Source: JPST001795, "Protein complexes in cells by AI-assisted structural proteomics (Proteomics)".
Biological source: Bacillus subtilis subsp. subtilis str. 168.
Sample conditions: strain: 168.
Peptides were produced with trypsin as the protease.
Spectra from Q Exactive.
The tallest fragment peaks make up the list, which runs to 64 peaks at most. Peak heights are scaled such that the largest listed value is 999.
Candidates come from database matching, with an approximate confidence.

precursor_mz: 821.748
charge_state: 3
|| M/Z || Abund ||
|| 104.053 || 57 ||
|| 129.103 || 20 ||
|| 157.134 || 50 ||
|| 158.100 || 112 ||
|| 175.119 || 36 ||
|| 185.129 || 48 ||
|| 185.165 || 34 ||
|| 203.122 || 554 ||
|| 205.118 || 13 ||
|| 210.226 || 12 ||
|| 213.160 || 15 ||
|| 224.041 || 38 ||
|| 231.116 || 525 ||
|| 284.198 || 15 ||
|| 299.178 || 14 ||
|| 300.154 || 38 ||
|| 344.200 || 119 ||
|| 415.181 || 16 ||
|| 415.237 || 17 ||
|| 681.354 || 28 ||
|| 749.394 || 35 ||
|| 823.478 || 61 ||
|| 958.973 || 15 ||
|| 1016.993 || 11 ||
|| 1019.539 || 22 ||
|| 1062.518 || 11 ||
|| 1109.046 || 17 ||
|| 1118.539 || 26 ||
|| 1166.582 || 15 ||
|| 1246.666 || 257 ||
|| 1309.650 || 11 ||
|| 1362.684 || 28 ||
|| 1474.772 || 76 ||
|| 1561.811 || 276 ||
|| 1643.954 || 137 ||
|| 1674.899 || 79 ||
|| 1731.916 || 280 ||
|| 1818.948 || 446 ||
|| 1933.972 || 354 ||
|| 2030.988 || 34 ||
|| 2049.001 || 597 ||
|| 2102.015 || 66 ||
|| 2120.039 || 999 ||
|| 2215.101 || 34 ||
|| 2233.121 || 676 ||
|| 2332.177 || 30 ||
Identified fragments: 104.053 is immonium M; 157.134 is int. IA-28; 175.119 is y1; 185.129 is int. IA; 185.165 is int. VI-28; 203.122 is a2; 213.160 is int. VI; 231.116 is b2; 284.198 is int. VIA; 300.154 is int. IAD; 344.200 is b3; 415.181 is int. IADD; 415.237 is b4; 681.354 is y13(2+); 749.394 is y7; 958.973 is y19-17(2+); 1019.539 is y10; 1246.666 is y12; 1474.772 is y14; 1561.811 is y15; 1674.899 is y16; 1731.916 is y17; 1818.948 is y18; 1933.972 is y19; 2030.988 is y20-18; 2049.001 is y20; 2102.015 is y21-18; 2120.039 is y21; 2215.101 is y22-18; 2233.121 is y22; 2332.177 is y23
Best candidate: MVIADDSGLSIDNLGGRPGVYSAR
Reliability: 0.99
Next best: none close
Modifications: none; Elemental formula: C104H171N31O36S; Calculated monoisotopic mass: 2462.2224 Da; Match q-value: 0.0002; Taxon: Bacillus subtilis; Order not fixed by the main ion series: N13-L14, G15-R17, P18-A23